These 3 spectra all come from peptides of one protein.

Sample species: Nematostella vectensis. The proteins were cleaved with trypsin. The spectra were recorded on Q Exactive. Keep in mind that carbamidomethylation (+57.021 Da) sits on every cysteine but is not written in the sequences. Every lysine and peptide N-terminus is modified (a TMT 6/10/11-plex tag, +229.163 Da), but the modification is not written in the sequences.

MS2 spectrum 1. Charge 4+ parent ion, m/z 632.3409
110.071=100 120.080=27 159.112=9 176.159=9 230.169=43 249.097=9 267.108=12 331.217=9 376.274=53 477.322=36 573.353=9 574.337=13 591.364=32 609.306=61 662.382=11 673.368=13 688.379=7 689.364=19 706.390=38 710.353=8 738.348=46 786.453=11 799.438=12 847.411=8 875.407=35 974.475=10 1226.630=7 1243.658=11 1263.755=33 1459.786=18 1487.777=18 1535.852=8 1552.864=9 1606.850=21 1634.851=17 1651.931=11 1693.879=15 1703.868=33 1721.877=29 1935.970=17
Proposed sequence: TYDEHVIRPFFSVDNTK
Estimated confidence: 0.99
Competing matches: nothing close
Fragment ions: 376.274 = y1 | 477.322 = y2 | 591.364 = y3 | 706.390 = y4 | 1552.864 = y11 | 1651.931 = y12 | 331.217 = b1 | 609.306 = b3 | 738.348 = b4 | 875.407 = b5 | 974.475 = b6 | 1243.658 = b8 | 1487.777 = b10 | 1634.851 = b11 | 1721.877 = b12 | 1935.970 = b14 | 573.353 = y3-H2O | 574.337 = y3-NH3 | 688.379 = y4-H2O | 689.364 = y4-NH3 | 1226.630 = b8-NH3 | 1703.868 = b12-H2O | 710.353 = a4 | 847.411 = a5 | 1459.786 = a10 | 1606.850 = a11 | 1693.879 = a12 | 249.097 = internal-EH-H2O | 267.108 = internal-EH | 110.071 = immonium H | 120.080 = immonium F | 230.169 = intact tag

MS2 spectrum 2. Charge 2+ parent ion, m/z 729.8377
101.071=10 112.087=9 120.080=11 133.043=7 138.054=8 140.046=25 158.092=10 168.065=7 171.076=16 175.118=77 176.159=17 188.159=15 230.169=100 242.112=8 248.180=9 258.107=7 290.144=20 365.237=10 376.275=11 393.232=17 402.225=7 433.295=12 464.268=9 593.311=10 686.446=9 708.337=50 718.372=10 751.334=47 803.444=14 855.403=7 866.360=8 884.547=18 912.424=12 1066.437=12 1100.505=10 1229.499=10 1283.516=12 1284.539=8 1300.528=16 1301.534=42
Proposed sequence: YAEDFGQEDR
Estimated confidence: 0.99
Competing matches: nothing close
Fragment ions: 175.118 = y1 | 290.144 = y2 | 751.334 = y6 | 866.360 = y7 | 1066.437 = y9 | 393.232 = b1 | 464.268 = b2 | 593.311 = b3 | 708.337 = b4 | 855.403 = b5 | 912.424 = b6 | 158.092 = y1-NH3 | 365.237 = a1 | 258.107 = internal-QE | 101.071 = immonium Q | 112.087 = immonium R-NH3 | 120.080 = immonium F | 230.169 = intact tag

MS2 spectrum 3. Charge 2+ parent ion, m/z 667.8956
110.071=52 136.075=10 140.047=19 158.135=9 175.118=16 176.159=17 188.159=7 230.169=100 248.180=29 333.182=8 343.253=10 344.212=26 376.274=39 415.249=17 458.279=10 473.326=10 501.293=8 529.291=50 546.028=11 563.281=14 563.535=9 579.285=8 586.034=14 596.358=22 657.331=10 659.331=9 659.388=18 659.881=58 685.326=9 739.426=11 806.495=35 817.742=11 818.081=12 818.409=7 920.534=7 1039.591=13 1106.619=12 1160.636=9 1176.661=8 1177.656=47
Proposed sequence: NANPLGYK
Estimated confidence: 0.98
Competing matches: nothing close
Fragment ions: 376.274 = y1 | 596.358 = y3 | 806.495 = y5 | 920.534 = y6 | 344.212 = b1 | 415.249 = b2 | 529.291 = b3 | 739.426 = b5 | 501.293 = a3 | 136.075 = immonium Y | 230.169 = intact tag

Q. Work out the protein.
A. Death domain-containing protein (NEMVEDRAFT_v1g239513, A7RN40).

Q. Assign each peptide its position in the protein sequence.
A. NANPLGYK (147-154), YAEDFGQEDR (238-247), TYDEHVIRPFFSVDNTK (848-864).

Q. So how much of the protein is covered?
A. Of 1342 residues, they cover 35 (3%).